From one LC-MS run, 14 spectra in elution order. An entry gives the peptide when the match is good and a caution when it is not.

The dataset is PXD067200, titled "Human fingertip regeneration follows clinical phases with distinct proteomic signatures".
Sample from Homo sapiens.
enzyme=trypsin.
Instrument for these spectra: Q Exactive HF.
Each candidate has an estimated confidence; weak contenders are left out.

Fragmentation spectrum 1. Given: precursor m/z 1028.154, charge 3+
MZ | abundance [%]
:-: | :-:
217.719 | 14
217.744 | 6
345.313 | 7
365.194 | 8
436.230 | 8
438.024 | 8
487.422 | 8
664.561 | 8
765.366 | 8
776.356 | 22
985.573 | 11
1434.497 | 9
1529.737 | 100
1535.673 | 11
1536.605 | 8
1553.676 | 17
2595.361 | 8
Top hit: unidentified
Neutral mass: 3081.440 Da

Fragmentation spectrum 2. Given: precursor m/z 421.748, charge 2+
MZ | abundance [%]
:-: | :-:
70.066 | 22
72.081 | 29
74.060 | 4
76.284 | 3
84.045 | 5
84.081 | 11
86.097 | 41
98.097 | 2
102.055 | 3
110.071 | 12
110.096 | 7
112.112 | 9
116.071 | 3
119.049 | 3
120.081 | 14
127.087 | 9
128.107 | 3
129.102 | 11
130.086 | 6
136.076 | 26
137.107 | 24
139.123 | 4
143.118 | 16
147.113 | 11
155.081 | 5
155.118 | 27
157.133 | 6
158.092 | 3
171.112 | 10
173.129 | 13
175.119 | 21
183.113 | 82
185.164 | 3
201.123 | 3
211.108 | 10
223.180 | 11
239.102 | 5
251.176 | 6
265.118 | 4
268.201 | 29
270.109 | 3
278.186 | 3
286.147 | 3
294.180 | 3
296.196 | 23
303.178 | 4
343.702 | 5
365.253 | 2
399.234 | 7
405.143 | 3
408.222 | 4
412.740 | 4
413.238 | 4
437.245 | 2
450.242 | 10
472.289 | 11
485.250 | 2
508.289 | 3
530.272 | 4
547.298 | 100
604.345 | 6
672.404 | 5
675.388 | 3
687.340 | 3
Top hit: (+26.02)-GLVWVSR [low, 55%]
Neutral mass: 841.481 Da
Fragment annotation: y1 = 175.12 | y4 = 547.30 | b1 = 84.05 | b3 = 296.20 | y1-NH3 = 158.09 | y4-NH3 = 530.27 | b3-H2O = 278.19 | a3 = 268.20 | precursor-H2O++ = 412.74 | precursor-NH3++ = 413.24 | V immonium = 72.08 | L/I immonium = 86.10

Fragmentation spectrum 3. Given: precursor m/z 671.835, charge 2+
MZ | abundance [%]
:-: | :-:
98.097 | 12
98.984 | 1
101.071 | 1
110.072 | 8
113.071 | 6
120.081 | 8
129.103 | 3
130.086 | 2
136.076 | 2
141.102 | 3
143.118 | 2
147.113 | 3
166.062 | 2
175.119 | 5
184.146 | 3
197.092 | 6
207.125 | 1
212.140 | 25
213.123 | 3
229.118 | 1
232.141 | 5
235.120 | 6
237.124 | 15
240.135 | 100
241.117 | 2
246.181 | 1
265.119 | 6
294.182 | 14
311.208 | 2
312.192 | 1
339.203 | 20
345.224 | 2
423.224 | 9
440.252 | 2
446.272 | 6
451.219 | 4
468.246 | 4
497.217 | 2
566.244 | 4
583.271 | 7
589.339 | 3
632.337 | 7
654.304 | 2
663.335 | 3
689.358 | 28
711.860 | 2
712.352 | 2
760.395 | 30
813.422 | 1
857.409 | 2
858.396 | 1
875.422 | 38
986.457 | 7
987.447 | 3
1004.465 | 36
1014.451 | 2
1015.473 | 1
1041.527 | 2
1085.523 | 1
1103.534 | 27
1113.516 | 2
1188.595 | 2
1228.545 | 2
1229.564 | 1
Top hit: (+26.02)-VNVEDAGGETLGR [medium, 80%]
Neutral mass: 1341.655 Da
Fragment annotation: y1 = 175.12 | y2 = 232.14 | y3 = 345.22 | y4 = 446.27 | y6 = 632.34 | y7 = 689.36 | y8 = 760.40 | y9 = 875.42 | y10 = 1004.47 | y11 = 1103.53 | b2 = 240.14 | b3 = 339.20 | b4 = 468.25 | b5 = 583.27 | b6 = 654.30 | y9-H2O = 857.41 | y9-NH3 = 858.40 | y10-H2O = 986.46 | y10-NH3 = 987.45 | y11-H2O = 1085.52 | b4-NH3 = 451.22 | b5-NH3 = 566.24 | a1 = 98.10 | a2 = 212.14 | a3 = 311.21 | a4 = 440.25 | int(VE) = 229.12

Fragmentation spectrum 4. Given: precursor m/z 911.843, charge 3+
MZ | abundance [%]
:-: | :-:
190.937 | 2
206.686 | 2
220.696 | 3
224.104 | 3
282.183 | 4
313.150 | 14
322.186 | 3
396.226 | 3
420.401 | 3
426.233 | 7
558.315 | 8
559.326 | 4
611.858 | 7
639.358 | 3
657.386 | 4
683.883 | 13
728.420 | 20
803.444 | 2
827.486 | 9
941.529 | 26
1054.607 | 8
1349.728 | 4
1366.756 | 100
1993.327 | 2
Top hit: none found
Neutral mass: 2732.507 Da

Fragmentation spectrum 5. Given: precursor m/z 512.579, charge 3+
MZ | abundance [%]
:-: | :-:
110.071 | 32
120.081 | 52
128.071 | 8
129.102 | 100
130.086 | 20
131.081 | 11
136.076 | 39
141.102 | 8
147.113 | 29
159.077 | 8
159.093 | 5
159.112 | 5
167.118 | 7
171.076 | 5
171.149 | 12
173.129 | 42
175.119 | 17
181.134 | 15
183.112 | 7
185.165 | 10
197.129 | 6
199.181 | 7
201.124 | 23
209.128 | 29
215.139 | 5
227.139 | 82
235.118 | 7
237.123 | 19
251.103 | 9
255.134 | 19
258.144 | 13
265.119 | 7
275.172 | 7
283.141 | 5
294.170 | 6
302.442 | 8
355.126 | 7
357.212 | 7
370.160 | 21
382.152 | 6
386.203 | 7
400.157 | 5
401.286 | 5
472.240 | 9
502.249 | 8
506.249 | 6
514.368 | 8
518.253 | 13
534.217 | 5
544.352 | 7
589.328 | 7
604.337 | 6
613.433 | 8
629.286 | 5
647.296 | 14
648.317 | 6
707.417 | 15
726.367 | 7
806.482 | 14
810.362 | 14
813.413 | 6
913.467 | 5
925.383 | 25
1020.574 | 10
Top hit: (+26.02)-EVDLKDYEDQQK [fairly high, 85%]
Modifications: an acetaldehyde adduct on the N-terminus
Neutral mass: 1534.715 Da
Residues the ladder does not order: E1-V2, L4-K5, D9-Q10
Fragment annotation: y1 = 147.11 | y2 = 275.17 | y4 = 518.25 | y5 = 647.30 | y6 = 810.36 | y7 = 925.38 | b2 = 255.13 | b3 = 370.16 | b6 = 726.37 | y1-H2O = 129.10 | y1-NH3 = 130.09 | y2-NH3 = 258.14 | y3-NH3 = 386.20 | y5-H2O = 629.29 | b2-H2O = 237.12 | a1 = 128.07 | a2 = 227.14 | int(DLK) = 357.21 | int(DLKD) = 472.24 | Y immonium = 136.08

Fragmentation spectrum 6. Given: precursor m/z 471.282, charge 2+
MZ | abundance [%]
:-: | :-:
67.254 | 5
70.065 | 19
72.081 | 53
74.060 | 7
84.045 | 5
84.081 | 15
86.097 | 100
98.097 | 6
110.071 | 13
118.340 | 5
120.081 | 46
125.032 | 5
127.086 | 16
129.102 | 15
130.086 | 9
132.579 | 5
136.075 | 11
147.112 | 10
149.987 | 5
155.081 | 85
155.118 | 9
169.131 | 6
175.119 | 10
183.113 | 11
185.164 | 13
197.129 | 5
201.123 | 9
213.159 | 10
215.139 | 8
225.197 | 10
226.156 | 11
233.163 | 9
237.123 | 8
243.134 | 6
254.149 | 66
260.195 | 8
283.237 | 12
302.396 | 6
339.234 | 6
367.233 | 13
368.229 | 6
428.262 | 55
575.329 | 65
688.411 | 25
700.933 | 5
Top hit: (+26.02)-AGVIFPVGR [fairly high, 85%]
Modifications: an acetaldehyde adduct on the N-terminus
Neutral mass: 940.549 Da
Residues the ladder does not order: A1-G2, P6-G8
Fragment annotation: y1 = 175.12 | y4 = 428.26 | y5 = 575.33 | y6 = 688.41 | b2 = 155.08 | b3 = 254.15 | b4 = 367.23 | a2 = 127.09 | a3 = 226.16 | int(VI-CO) = 185.16 | int(PV) = 197.13 | int(VI) = 213.16 | P immonium = 70.07 | V immonium = 72.08 | L/I immonium = 86.10 | F immonium = 120.08

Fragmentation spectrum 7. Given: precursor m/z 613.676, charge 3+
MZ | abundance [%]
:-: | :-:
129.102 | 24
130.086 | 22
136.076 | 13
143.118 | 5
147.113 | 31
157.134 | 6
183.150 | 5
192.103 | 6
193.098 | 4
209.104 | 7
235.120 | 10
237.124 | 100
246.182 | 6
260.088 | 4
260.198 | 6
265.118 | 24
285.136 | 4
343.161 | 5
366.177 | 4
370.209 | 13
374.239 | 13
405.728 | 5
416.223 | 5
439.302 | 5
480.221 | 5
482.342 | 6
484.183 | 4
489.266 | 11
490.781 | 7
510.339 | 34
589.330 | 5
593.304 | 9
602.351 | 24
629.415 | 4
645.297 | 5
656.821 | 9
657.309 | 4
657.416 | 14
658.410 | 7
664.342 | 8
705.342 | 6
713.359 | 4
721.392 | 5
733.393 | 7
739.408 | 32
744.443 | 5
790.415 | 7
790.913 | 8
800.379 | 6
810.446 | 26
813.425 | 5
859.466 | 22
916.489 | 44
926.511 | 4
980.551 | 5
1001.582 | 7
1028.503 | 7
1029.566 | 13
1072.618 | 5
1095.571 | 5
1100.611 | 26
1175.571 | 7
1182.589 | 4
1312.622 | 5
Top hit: none found
Neutral mass: 1838.006 Da

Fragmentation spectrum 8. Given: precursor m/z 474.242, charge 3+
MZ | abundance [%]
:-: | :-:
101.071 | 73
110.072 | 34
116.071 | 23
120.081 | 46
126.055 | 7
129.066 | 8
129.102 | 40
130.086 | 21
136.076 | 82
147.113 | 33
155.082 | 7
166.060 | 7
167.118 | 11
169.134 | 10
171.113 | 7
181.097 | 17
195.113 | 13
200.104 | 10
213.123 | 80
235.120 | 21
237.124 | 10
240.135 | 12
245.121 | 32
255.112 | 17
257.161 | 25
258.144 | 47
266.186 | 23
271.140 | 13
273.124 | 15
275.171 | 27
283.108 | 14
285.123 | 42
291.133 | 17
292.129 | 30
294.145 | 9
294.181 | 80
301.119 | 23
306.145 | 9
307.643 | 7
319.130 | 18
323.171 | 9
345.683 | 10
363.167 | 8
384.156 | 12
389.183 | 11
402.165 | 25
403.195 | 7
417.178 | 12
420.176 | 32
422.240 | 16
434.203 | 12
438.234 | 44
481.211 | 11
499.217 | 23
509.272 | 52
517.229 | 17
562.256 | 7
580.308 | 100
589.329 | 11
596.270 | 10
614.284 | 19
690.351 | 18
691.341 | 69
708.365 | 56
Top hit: (+42.01)-EFTPPVQAAYQK [fairly high, 85%]
Modifications: acetylation on the N-terminus
Neutral mass: 1419.704 Da
Residues the ladder does not order: E1-F2
Fragment annotation: y1 = 147.11 | y2 = 275.17 | y3 = 438.23 | y4 = 509.27 | y5 = 580.31 | y6 = 708.37 | b2 = 319.13 | b3 = 420.18 | b4 = 517.23 | b5 = 614.28 | y1-H2O = 129.10 | y1-NH3 = 130.09 | y2-H2O = 257.16 | y2-NH3 = 258.14 | y6-NH3 = 691.34 | b2-H2O = 301.12 | b3-H2O = 402.17 | b4-H2O = 499.22 | b5-H2O = 596.27 | a2 = 291.13 | int(PP-CO) = 167.12 | int(PP) = 195.11 | int(QA) = 200.10 | int(QAA) = 271.14 | int(YQ) = 292.13 | int(PPV) = 294.18 | int(AAY) = 306.15 | int(AYQ) = 363.17 | int(PPVQ) = 422.24 | int(QAAY) = 434.20 | Q immonium = 101.07 | F immonium = 120.08 | Y immonium = 136.08

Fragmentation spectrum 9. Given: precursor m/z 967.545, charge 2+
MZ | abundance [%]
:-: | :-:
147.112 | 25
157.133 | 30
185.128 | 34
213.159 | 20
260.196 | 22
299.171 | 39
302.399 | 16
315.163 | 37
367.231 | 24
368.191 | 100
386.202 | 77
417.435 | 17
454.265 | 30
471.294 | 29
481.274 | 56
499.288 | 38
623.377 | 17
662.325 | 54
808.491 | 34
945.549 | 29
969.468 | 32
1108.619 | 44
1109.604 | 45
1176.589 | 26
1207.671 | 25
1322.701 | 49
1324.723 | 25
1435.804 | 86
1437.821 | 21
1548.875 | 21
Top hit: ALNSIIDVYHK(+57.02)YSLIK [medium, 70%]
Neutral mass: 1933.075 Da
Fragment annotation: y1 = 147.11 | y2 = 260.20 | y5 = 623.38 | y6 = 808.49 | y7 = 945.55 | y8 = 1108.62 | y9 = 1207.67 | y10 = 1322.70 | y11 = 1435.80 | y12 = 1548.88 | b2 = 185.13 | b3 = 299.17 | b4 = 386.20 | b5 = 499.29 | b4-H2O = 368.19 | b5-H2O = 481.27 | a2 = 157.13 | a5 = 471.29 | int(LNS) = 315.16

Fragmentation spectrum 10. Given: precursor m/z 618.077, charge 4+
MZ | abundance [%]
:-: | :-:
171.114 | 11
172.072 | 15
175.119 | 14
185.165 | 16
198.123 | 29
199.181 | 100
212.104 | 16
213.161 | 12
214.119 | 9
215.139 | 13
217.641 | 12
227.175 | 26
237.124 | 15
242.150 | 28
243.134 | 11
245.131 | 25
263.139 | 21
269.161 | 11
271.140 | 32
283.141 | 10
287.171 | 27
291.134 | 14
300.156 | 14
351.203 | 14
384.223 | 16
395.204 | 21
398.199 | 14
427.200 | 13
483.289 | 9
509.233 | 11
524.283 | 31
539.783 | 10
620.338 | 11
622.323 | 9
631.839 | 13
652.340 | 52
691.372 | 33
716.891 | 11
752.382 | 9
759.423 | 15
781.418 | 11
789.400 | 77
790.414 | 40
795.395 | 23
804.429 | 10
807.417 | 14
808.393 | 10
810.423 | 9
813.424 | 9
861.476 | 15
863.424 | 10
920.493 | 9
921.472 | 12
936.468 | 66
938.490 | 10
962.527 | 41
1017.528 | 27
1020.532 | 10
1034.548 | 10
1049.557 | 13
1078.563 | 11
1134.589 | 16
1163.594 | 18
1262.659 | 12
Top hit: TK(+57.02)LEEHLEGIVNIFHQYSVR [low, 60%] or (+57.02)-TKLEEHLEGIVNIFHQYSVR [very low, 15%]
Same sequence; the site is what is uncertain.
Neutral mass: 2468.279 Da
Fragment annotation, assuming the first: y1 = 175.12 | y4 = 524.28 | y5 = 652.34 | y6 = 789.40 | y6++ = 395.20 | y7 = 936.47 | y8 = 1049.56 | y9 = 1163.59 | y10 = 1262.66 | y10++ = 631.84 | y12++ = 716.89 | y13++ = 781.42 | b2 = 287.17 | b6 = 795.40 | b6++ = 398.20 | b2-H2O = 269.16 | int(LEG) = 300.16 | int(GIVN) = 384.22 | int(LEEH) = 509.23

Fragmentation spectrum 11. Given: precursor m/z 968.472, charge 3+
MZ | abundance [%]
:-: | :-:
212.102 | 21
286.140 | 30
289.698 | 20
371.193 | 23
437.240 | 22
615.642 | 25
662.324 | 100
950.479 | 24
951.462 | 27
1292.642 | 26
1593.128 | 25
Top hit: not identified
Neutral mass: 2902.394 Da

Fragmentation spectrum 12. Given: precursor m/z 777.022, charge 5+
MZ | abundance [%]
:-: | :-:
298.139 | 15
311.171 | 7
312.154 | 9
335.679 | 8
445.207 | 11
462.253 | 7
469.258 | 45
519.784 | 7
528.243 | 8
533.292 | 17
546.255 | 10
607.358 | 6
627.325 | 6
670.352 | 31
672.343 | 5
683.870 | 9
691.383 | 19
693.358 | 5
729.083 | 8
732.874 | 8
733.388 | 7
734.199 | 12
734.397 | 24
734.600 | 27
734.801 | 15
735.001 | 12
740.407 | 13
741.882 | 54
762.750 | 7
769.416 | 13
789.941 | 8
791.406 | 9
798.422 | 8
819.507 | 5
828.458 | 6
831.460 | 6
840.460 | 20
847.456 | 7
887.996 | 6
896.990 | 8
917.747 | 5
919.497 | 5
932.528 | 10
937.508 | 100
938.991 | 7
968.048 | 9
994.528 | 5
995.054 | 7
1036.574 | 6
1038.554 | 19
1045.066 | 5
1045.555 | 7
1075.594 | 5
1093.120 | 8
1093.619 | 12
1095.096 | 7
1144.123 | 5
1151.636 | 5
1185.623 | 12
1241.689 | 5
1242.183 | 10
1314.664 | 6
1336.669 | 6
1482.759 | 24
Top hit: VDPVNFK(+57.02)LLSHC(+57.02)LLVTLAAHLPAEFTPAVHASLDK [very low, 35%] or VDPVNFKLLSH(+57.02)C(+57.02)LLVTLAAHLPAEFTPAVHASLDK [very low, 30%]
Same sequence; the site is what is uncertain.
Neutral mass: 3880.074 Da
Fragment annotation, assuming the first: y4 = 462.25 | y5 = 533.29 | y6 = 670.35 | y6++ = 335.68 | y7 = 769.42 | y8 = 840.46 | y9 = 937.51 | y9++ = 469.26 | y10 = 1038.55 | y10++ = 519.78 | y11 = 1185.62 | y12 = 1314.66 | y13++ = 693.36 | y14 = 1482.76 | y14++ = 741.88 | y15++ = 798.42 | y19++ = 994.53 | y33^5 = 734.20 | b3 = 312.15 | b14++ = 847.46 | b15++ = 896.99 | b20+++ = 762.75 | y9-H2O = 919.50 | y14-H2O++ = 732.87 | b17-H2O++ = 995.05 | int(PAE) = 298.14 | int(PVN) = 311.17 | int(PAEF) = 445.21 | int(PAEFT) = 546.26 | y33^5 M+1 = 734.40 | y33^5 M+2 = 734.60 | y33^5 M+3 = 734.80

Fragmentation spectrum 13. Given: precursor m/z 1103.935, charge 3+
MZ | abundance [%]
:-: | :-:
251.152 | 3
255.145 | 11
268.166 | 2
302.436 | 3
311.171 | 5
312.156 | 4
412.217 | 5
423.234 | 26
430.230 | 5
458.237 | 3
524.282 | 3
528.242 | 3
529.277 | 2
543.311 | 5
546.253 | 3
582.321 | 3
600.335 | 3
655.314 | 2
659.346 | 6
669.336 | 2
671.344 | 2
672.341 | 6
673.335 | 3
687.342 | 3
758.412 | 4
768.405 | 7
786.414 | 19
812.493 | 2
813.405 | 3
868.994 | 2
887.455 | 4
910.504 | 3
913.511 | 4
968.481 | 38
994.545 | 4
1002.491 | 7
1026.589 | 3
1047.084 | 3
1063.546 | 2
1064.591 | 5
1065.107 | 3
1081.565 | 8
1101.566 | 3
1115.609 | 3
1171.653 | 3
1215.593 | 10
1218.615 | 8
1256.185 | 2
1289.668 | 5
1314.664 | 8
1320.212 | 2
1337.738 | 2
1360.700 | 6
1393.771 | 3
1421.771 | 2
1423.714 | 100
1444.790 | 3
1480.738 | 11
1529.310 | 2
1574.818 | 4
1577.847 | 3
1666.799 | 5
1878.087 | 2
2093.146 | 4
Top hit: VDPVNFKLLSHC(+57.02)LLVTLAAHLPAEFTPAVH [high, 99%]
Modifications: carbamidomethylation on C12
Neutral mass: 3308.783 Da
Residues the ladder does not order: V1-P3, V4-F6, K7-L8, S10-V15, T16-L17, P22-E24, P27-A28
Fragment annotation: y2 = 255.15 | y4 = 423.23 | y5 = 524.28 | y6 = 671.34 | y9 = 968.48 | y10 = 1081.57 | y11 = 1218.62 | y12 = 1289.67 | y13 = 1360.70 | y15 = 1574.82 | b3 = 312.16 | b6 = 672.34 | b8 = 913.51 | b9 = 1026.59 | b21++ = 1171.65 | b24++ = 1320.21 | b25++ = 1393.77 | b29++ = 1577.85 | y10-H2O = 1063.55 | b6-NH3 = 655.31 | b16-NH3++ = 910.50 | int(PAV) = 268.17 | int(PVN) = 311.17 | int(PVNF) = 458.24 | int(PAEFT) = 546.25

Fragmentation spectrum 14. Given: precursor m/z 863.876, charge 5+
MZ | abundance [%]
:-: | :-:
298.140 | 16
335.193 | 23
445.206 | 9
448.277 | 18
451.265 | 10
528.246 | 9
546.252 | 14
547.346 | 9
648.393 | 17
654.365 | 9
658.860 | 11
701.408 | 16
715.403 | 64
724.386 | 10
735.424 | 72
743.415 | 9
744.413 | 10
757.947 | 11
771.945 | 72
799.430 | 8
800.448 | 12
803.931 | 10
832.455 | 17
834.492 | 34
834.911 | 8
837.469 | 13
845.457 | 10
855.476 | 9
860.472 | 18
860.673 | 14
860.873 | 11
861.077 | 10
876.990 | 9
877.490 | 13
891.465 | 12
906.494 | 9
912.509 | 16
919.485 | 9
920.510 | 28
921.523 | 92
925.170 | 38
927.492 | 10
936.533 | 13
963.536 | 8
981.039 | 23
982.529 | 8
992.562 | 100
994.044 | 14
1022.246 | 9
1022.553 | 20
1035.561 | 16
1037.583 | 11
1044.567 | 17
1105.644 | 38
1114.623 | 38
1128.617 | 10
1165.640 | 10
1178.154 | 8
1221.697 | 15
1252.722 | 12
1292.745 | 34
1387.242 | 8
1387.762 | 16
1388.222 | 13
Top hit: LLSHC(+57.02)LLVTLAAHLPAEFTPAVHASLDK(+57.02)FLASVSTVLTSK [low, 50%] or LLSHC(+57.02)LLVTLAAHLPAEFTPAVHASLD(+57.02)KFLASVSTVLTSK [very low, 20%]
Same sequence; the site is what is uncertain.
Neutral mass: 4314.344 Da
Fragment annotation, assuming the first: y3 = 335.19 | y4 = 448.28 | y5 = 547.35 | y6 = 648.39 | y7 = 735.42 | y8 = 834.49 | y9 = 921.52 | y10 = 992.56 | y11 = 1105.64 | y12 = 1252.72 | y16++ = 876.99 | y17++ = 912.51 | y18++ = 981.04 | y18+++ = 654.37 | y21++ = 1114.62 | y21+++ = 743.42 | y26++ = 1387.24 | y26+++ = 925.17 | b4 = 451.27 | b6 = 724.39 | b7 = 837.47 | b8 = 936.53 | b9 = 1037.58 | b11 = 1221.70 | b12 = 1292.75 | b13++ = 715.40 | b14++ = 771.95 | b17++ = 920.51 | b18++ = 994.04 | b19++ = 1044.57 | b21++ = 1128.62 | b22++ = 1178.15 | b19-H2O++ = 1035.56 | precursor-NH3^5 = 860.47 | int(PAE) = 298.14 | int(PAEF) = 445.21 | int(PAEFT) = 546.25 | precursor-NH3^5 M+1 = 860.67 | precursor-NH3^5 M+2 = 860.87 | precursor-NH3^5 M+3 = 861.08 | y16++ M+1 = 877.49